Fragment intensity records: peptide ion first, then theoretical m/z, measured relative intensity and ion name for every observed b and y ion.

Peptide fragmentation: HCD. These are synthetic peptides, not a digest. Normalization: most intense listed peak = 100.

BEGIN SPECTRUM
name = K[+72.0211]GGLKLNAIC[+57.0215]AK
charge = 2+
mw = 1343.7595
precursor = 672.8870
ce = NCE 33
mass/charge  RA           Ion
======================================
669.429      31           b6
556.345      100          b5
428.250      19           b4
315.166      17           b3
258.145      36           b2
147.113      87           y1
END SPECTRUM

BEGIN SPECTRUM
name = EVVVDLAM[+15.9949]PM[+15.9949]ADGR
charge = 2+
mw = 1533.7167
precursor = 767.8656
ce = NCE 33
mass/charge  RA           Ion
======================================
1306.613     12           y12
1207.545     26           y11
1108.476     39           y10
993.449      18           y9
880.365      43           y8
809.328      30           y7
726.403      4            b7
662.293      90           y6
655.366      4            b6
542.282      7            b5
497.228      4            y9++
427.255      8            b4
418.204      6            y4
347.167      7            y3
328.187      60           b3
232.140      42           y2
229.118      100          b2
175.119      35           y1
END SPECTRUM

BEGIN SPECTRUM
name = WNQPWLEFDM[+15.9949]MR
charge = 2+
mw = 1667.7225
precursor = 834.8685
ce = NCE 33
mass/charge  RA           Ion
======================================
1368.608     9            y10
1240.549     100          y9
1143.496     25           y8
957.417      38           y7
844.333      48           y6
825.404      6            b6
715.290      28           y5
620.778      11           y9++
568.222      11           y4
453.195      23           y3
429.188      27           b3
301.130      79           b2
175.119      34           y1
END SPECTRUM

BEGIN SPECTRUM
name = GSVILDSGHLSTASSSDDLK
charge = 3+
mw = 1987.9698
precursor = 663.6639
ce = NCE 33
mass/charge  RA           Ion
======================================
1123.548     12           y11
1066.553     100          b11
1010.464     31           y10
923.432      10           y9
873.431      6            y17++
822.384      10           y8
816.889      11           y16++
760.347      7            y15++
751.347      16           y7
672.356      13           b7
659.318      8            y13++
630.807      6            y12++
490.264      6            b10++
375.224      8            y3
357.213      10           b4
260.197      34           y2
244.129      24           b3
147.113      86           y1
145.061      4            b2
END SPECTRUM

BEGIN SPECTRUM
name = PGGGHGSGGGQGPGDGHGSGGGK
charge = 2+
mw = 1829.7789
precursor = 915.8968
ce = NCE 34
mass/charge  RA           Ion
======================================
1684.681     10           b22
1513.616     17           b19
1426.584     15           b18
1110.492     10           y13
867.370      19           y22++
849.360      9            b11
842.844      12           b22++
814.333      26           b21++
781.838      8            y19++
771.338      54           y9
261.156      9            y3
212.103      10           b3
204.134      18           y2
155.081      12           b2
147.113      100          y1
END SPECTRUM

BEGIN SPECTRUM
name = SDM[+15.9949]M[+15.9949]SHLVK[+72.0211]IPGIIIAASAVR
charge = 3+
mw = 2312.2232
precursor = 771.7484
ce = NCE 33
mass/charge  RA           Ion
======================================
1513.739     2            b13
1400.655     3            b12
1380.857     1            y13
1246.581     31           b10
1180.741     3            y12
1133.497     31           b9
1067.657     100          y11
970.604      17           y10
933.380      31           b8
913.583      8            y9
834.312      9            b7
813.915      1            b14++
800.499      47           y8
757.373      4            b13++
721.228      6            b6
700.831      4            b12++
687.415      50           y7
672.320      2            b11++
623.794      3            b10++
590.874      1            y12++
574.331      36           y6
567.252      28           b9++
534.332      11           y11++
503.294      18           y5
432.257      7            y4
417.660      2            b7++
345.224      3            y3
274.187      1            y2
203.066      2            b2
175.119      11           y1
END SPECTRUM

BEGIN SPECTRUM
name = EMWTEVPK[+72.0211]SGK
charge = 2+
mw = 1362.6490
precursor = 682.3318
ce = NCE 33
mass/charge  RA           Ion
======================================
1160.529     3            b9
1103.573     10           y9
917.494      32           y8
816.446      18           y7
687.404      22           y6
677.260      1            b5
588.335      100          y5
548.217      2            b4
491.282      5            y4
459.251      1            y8++
447.170      3            b3
294.671      1            y5++
291.166      12           y3
261.090      8            b2
204.134      3            y2
147.113      3            y1
END SPECTRUM

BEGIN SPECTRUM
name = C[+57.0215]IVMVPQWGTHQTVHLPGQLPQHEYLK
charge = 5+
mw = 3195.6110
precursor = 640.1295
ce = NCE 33
mass/charge  RA           Ion
======================================
1309.690     82           y11
1212.637     10           y10
1185.111     9            y20++
1172.559     18           b10
1027.557     13           y8
914.473      100          y7
898.470      7            y23+++
865.447      36           y22+++
833.096      8            y21+++
817.420      12           y6
790.410      19           y20+++
780.420      9            y13++
728.383      13           y19+++
711.891      10           y12++
700.352      9            b6
689.362      21           y5
655.349      77           y11++
606.822      10           y10++
603.299      19           b5
552.303      11           y4
504.231      23           b4
457.740      19           y7++
437.235      9            y11+++
423.260      10           y3
373.190      46           b3
274.122      76           b2
260.197      19           y2
147.113      38           y1
END SPECTRUM

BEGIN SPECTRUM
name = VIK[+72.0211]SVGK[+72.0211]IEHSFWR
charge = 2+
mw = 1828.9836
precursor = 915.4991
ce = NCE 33
mass/charge  RA           Ion
======================================
1617.838     30           y12
1417.722     82           y11
1330.690     39           y10
1231.622     100          y9
1174.600     18           y8
974.484      49           y7
865.965      6            y13++
861.400      46           y6
809.423      30           y12++
732.358      45           y5
709.365      10           y11++
665.849      6            y10++
616.315      7            y9++
595.299      25           y4
508.267      9            y3
500.308      12           b4
413.276      37           b3
361.198      13           y2
213.160      9            b2
175.119      23           y1
END SPECTRUM

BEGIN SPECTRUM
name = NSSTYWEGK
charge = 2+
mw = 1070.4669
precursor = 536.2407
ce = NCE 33
mass/charge  RA           Ion
======================================
957.431      29           y8
870.399      96           y7
783.367      73           y6
682.320      77           y5
519.256      100          y4
479.219      1            y8++
392.187      7            y6++
390.162      1            b4
341.663      4            y5++
333.177      58           y3
289.114      3            b3
204.134      81           y2
202.082      62           b2
147.113      19           y1
END SPECTRUM

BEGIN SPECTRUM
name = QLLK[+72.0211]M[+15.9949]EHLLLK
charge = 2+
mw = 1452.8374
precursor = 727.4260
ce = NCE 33
mass/charge  RA           Ion
======================================
752.466      28           y6
555.350      43           b4
373.281      24           y3
355.234      13           b3
260.197      62           y2
242.150      52           b2
147.113      100          y1
END SPECTRUM

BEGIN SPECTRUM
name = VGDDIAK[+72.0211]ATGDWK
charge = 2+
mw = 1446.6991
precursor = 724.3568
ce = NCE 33
mass/charge  RA           Ion
======================================
1348.638     28           y12
1176.589     17           y10
1061.563     28           y9
1000.495     54           b10
948.479      100          y8
877.441      75           y7
677.325      64           y6
606.288      58           y5
505.241      27           y4
472.240      19           b9++
448.219      16           y3
387.151      85           b4
333.192      65           y2
272.124      26           b3
157.097      41           b2
147.113      81           y1
END SPECTRUM

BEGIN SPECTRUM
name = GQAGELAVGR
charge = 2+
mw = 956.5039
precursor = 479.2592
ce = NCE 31
mass/charge  RA           Ion
======================================
772.431      81           y8
726.378      2            b8
701.394      45           y7
644.373      12           y6
556.273      18           b6
515.330      20           y5
402.246      22           y4
331.209      21           y3
257.124      31           b3
232.140      14           y2
186.087      90           b2
175.119      100          y1
END SPECTRUM

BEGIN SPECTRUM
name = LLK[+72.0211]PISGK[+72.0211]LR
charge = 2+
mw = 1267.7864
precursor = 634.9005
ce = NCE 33
mass/charge  RA           Ion
======================================
1042.625     10           y8
842.509      100          y7
745.457      5            y6
632.373      12           y5
545.341      3            y4
521.816      10           y8++
427.292      16           b3
421.758      6            y7++
227.175      5            b2
175.119      11           y1
END SPECTRUM